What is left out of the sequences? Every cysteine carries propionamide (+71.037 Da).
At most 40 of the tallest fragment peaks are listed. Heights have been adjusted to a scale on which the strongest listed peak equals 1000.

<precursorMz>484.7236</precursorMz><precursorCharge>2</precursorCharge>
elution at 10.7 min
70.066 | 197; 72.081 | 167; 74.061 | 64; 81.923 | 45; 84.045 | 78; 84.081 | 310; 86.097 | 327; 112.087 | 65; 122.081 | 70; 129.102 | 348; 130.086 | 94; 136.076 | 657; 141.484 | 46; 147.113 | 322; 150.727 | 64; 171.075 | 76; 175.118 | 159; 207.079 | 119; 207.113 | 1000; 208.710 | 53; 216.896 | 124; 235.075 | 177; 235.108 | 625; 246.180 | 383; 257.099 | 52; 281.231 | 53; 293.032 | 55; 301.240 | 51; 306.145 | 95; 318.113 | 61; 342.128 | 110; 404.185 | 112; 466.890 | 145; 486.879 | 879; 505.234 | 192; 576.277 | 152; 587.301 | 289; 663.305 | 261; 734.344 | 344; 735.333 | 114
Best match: AYASATGGDR
Match probability: 0.99
PTMs: none
Chemical formula: C39H61N13O16
Precursor error: -3.4 ppm
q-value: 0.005
Source protein: Acetohydroxy-acid reductoisomerase (PANT1444_LOCUS11805, A0A7S0ERF5)
Position in protein: 195-204
Peak assignments: 74.06 -> Imm-T; 112.09 -> Imm-R-NH3; 136.08 -> Imm-Y; 175.12 -> y1; 207.11 -> a2; 235.11 -> b2; 306.15 -> b3; 404.19 -> y4; 505.23 -> y5; 576.28 -> y6; 663.31 -> y7; 734.34 -> y8

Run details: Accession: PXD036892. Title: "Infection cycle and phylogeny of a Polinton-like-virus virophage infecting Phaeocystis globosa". The protein sample was treated with trypsin for digestion. Fragmentation was carried out by HCD.